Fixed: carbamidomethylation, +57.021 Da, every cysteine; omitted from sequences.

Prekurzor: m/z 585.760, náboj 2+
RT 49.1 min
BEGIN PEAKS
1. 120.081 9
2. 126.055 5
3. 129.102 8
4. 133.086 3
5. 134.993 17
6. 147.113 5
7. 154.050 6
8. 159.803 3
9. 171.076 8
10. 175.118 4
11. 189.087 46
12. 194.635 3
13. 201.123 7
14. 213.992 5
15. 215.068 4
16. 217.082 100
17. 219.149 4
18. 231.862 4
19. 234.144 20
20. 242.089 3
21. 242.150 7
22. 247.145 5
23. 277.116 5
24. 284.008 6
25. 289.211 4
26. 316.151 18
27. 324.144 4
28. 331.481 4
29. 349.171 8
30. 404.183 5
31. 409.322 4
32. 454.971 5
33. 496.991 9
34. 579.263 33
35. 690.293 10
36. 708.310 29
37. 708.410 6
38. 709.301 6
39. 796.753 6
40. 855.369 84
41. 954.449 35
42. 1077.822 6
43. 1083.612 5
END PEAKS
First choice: SEVFETEDSK (prob. 0.99)
Calculated monoisotopic mass: 1169.5088 Da
Source protein: Cell division cycle-associated protein 3 (CDCA3, Q99618)
Neutral mass: 1169.505 Da
Residues whose order the peaks leave open: S1-E2, T6-E7
Labelled peaks: [(147.113, "y1"), (234.144, "y2"), (349.171, "y3"), (579.263, "y5"), (708.310, "y6"), (855.369, "y7"), (954.449, "y8"), (217.082, "b2"), (316.151, "b3"), (129.102, "y1-H2O"), (690.293, "y6-H2O"), (189.087, "a2"), (219.149, "internal VF-CO"), (247.145, "internal VF"), (277.116, "internal FE"), (120.081, "imm(F)")]

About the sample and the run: Sample species: Homo sapiens. Fragmentation used: HCD.